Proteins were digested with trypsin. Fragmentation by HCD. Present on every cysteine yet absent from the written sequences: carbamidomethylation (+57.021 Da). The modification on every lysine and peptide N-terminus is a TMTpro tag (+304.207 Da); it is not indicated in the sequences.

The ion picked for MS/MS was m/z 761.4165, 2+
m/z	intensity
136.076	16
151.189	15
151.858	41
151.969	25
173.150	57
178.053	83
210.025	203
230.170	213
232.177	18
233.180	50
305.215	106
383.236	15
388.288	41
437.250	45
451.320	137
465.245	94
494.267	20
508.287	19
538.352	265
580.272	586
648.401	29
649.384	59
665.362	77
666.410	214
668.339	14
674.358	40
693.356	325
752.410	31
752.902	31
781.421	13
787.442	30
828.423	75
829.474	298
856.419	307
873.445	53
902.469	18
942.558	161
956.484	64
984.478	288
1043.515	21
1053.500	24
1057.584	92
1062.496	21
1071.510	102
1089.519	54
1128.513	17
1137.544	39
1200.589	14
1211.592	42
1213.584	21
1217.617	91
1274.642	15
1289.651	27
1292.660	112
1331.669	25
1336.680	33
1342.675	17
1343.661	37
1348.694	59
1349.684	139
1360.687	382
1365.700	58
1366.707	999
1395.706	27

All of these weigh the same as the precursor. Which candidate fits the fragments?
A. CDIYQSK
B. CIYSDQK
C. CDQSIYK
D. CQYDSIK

The answer is A. Ion matches (b and y): 12 for A, 5 for B, 6 for C and 4 for D.

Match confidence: 0.99
Identified fragments: 136.076 imm(Y) | 305.215 intact tag | 437.250 a1 | 451.320 y1 | 465.245 b1 | 538.352 y2 | 580.272 b2 | 648.401 y3-H2O | 649.384 y3-NH3 | 665.362 a3 | 666.410 y3 | 693.356 b3 | 752.410 prec-H2O++ | 752.902 prec-NH3++ | 828.423 a4 | 829.474 y4 | 856.419 b4 | 942.558 y5 | 956.484 a5 | 984.478 b5 | 1043.515 a6 | 1053.500 b6-H2O | 1057.584 y6 | 1071.510 b6